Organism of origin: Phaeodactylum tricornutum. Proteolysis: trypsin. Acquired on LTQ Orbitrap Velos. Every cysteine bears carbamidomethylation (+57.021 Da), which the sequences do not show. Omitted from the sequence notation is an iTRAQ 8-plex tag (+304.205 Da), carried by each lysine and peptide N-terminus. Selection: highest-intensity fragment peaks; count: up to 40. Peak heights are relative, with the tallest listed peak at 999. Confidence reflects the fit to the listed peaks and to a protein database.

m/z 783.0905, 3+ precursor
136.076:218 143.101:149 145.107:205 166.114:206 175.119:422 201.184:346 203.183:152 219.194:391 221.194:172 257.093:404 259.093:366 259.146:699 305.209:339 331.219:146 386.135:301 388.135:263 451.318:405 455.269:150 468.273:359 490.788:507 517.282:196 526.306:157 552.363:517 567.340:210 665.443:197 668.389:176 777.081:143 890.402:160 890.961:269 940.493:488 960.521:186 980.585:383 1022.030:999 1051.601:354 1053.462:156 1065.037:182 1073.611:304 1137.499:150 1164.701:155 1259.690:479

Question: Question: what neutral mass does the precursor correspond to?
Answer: (m/z − 1.00728) × 3 = 2346.250 Da.

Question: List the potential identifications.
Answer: YVTIQAALLYTSSDGERR (almost certain, 99%)

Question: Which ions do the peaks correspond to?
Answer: 175.119: y1 | 331.219: y2 | 166.114: y2++ | 517.282: y4 | 259.146: y4++ | 890.961: y16++ | 940.493: y17++ | 468.273: b1 | 567.340: b2 | 668.389: b3 | 980.585: b6 | 1051.601: b7 | 1164.701: b8 | 890.402: y8-NH3 | 1053.462: y9-NH3 | 777.081: precursor-H2O+++ | 136.076: imm. Y | 305.209: cleaved tag